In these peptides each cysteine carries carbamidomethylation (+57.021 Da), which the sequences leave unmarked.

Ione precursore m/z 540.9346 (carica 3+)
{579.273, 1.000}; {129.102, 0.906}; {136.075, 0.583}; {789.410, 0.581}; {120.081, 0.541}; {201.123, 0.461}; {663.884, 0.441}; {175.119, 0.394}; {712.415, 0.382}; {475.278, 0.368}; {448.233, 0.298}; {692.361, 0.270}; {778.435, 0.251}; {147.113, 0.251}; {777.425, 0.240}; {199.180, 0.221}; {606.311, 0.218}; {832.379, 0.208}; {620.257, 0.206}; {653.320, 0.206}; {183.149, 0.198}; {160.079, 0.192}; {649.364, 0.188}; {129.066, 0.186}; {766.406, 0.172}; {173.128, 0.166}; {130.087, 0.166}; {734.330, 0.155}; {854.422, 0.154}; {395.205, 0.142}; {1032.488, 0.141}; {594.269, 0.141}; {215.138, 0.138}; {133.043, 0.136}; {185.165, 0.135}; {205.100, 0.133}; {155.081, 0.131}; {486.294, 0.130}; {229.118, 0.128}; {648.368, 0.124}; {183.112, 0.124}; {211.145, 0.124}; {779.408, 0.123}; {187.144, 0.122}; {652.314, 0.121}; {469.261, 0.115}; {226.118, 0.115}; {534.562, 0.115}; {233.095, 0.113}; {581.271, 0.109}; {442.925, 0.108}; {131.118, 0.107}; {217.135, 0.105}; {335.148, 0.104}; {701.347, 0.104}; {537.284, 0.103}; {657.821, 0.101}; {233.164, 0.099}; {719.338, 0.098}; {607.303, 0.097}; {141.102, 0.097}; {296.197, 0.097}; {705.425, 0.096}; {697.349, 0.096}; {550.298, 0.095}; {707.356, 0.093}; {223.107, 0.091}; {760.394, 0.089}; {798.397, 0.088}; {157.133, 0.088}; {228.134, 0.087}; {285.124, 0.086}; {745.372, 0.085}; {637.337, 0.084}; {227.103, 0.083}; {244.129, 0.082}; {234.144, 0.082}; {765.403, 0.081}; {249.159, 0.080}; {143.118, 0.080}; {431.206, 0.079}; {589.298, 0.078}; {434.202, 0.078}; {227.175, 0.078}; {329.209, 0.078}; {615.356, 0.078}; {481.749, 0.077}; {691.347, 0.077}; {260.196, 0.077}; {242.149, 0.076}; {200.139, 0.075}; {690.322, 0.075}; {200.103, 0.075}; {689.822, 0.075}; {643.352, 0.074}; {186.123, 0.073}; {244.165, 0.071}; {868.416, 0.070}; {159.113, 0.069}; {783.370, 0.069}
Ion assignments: 133.043 immonium C(cam); 175.119 y1; 205.100 a2; 233.095 b2; 335.148 y2; 395.205 y6 2+; 431.206 y3-NH3; 448.233 y3; 579.273 y4; 589.298 b5; 637.337 y10 2+; 692.361 y5; 745.372 y12 2+; 789.410 y6; 832.379 b7; 1032.488 y8
Interpretation: MTDKINEPIMLCR (secure)
Mods: only the fixed ones
Elemental formula: C67H117N19O21S3
Share of listed intensity explained: 23%
Cleavages seen: 10 of 12
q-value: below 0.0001
Protein match: Asparagine--tRNA ligase, cytoplasmic (100117945, A0A7M7Q0Y8)
Location: 434-446

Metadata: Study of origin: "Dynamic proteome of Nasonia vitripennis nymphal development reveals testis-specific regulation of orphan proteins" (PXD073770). Origin (species): Nasonia vitripennis. Digested with trypsin. Which instrument? Q Exactive HF.